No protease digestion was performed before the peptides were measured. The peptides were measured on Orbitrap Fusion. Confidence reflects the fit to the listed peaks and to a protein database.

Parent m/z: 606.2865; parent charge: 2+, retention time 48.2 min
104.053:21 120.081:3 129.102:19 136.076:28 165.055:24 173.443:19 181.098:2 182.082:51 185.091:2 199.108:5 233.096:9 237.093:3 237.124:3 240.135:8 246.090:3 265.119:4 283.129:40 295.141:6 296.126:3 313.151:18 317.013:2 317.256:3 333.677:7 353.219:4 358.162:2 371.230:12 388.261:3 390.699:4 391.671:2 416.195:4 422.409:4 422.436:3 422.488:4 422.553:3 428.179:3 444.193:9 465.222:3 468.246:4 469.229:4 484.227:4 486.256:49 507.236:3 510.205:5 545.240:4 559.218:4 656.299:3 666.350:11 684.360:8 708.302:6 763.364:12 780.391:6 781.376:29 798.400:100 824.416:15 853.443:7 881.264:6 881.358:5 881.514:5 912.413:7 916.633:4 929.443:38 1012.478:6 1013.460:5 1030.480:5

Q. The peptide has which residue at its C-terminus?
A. Y (tyrosine).

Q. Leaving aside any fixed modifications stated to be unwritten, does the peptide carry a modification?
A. No modifications to list.

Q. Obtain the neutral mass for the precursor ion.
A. The value is 1210.558 Da, the product of (m/z − 1.00728) and 2.

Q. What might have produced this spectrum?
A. KELDPTNMTY
Confidence: 99%

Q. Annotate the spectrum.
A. immonium M = 104.053, immonium Y = 136.076, int PT-H2O = 181.098, y1 = 182.082, int PT = 199.108, int MT = 233.096, b2-H2O = 240.135, int NM = 246.090, y2-H2O = 265.119, y2 = 283.129, int PTN-H2O = 295.141, int PTN = 313.151, b6-H2O++ = 333.677, b3-H2O = 353.219, int ELD = 358.162, b3 = 371.230, b7-H2O++ = 390.699, int DPTN = 428.179, int PTNM = 444.193, b8++ = 465.222, b4-H2O = 468.246, b4-NH3 = 469.229, b4 = 486.256, b9-NH3++ = 507.236, y4-H2O = 510.205, int PTNMT = 545.240, b6-H2O = 666.350, b6 = 684.360, y6-H2O = 708.302, b7-H2O = 780.391, b7-NH3 = 781.376, b7 = 798.400, b8-NH3 = 912.413, b8 = 929.443, b9-H2O = 1012.478, b9-NH3 = 1013.460, b9 = 1030.480

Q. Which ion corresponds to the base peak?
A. m/z: 798.400 | Ion: b7 | Description: the first 7 residues (KELDPTN), charge 1+

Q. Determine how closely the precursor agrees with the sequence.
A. Computed m/z 606.2843, giving +3.7 ppm error.